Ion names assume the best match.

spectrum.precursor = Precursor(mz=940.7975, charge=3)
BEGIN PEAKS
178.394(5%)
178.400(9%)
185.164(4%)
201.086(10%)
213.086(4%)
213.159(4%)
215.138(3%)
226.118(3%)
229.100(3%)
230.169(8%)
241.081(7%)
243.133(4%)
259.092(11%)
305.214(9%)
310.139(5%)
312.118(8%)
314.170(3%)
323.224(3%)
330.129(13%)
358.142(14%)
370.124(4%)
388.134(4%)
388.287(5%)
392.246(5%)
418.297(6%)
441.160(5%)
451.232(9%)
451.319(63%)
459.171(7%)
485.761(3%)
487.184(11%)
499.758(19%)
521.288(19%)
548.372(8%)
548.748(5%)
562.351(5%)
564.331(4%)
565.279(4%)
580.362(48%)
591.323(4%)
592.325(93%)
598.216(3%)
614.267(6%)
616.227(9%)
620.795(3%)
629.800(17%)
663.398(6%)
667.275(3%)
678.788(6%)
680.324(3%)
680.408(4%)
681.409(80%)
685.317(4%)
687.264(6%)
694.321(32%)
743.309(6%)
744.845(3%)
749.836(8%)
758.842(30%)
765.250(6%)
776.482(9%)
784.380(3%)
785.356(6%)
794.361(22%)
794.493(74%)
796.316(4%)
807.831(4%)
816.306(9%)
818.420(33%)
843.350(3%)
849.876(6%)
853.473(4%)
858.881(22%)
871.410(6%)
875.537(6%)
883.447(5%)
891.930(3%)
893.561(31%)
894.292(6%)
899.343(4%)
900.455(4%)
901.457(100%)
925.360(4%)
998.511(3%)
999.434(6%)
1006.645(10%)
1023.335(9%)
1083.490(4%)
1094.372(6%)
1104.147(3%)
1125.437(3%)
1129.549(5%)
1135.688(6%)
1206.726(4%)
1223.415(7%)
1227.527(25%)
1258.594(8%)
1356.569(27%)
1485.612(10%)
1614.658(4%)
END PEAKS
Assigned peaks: b6-H3PO4 901.46 | b3 592.33 | y3 681.41 | y4 794.49 | y1 451.32 | y2 580.36 | b5 818.42 | y5 893.56 | b9 1356.57 | b8 1227.53 | b2 521.29 | internal PME 358.14 | internal EEA 330.13 | internal EE 259.09 | internal PMEE 487.18 | y6 1006.65 | b10 1485.61 | internal EA 201.09 | y4-H2O 776.48 | cleaved tag 305.21 | internal PMEEE 616.23 | internal EEA-H2O 312.12 | b9-H3PO4 1258.59 | internal EEEA 459.17 | internal EE-H2O 241.08 | internal PMEEEA 687.26 | internal PET[Phospho]PME 765.25 | b6 999.43 | y3-H2O 663.40 | y7 1135.69 | y2-H2O 562.35 | b8-H3PO4 1129.55 | b1 392.25 | a3 564.33 | b11 1614.66 | internal EEE-H2O 370.12 | internal EEE 388.13 | internal LV-CO 185.16 | y8 1206.73 | internal EL 243.13 | internal LV 213.16 | internal LT 215.14 | internal PM 229.10 | internal AEL 314.17 | b7-H3PO4 998.51
Best candidate: [TMTpro]-SEAPET[Phospho]PMEEEAELVLTEK[TMTpro], almost certain
Molecular formula: C106[13C]14H197N22[15N]4O46PS | Theoretical neutral mass: 2819.3685 Da | Matched intensity: 68% | Bonds covered: 16 of 18 | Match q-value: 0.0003 | From protein: RRP12-like protein (RRP12, Q5JTH9) | Location: 72-90 | Protein's organism: Homo sapiens | Order not shown by the fragments: P4-E5, P7-M8

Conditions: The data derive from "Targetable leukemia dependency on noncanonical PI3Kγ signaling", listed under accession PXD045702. Sampled organism(s): Homo sapiens. The study examines the dependency of acute leukemia cells on noncanonical PI3Kγ signaling, including PAK1 as a substrate, and the effects of the PI3Kγ inhibitor eganelisib. These runs are two injections of one TMTpro-18plex multiplexed phosphopeptide-enriched sample, so the conditions are mixed within each run. Sample conditions: extract: phosphopeptide enrichment (Fe-NTA). Proteolytic enzyme: trypsin. Instrument used: Orbitrap Fusion Lumos. Fragmentation used: HCD.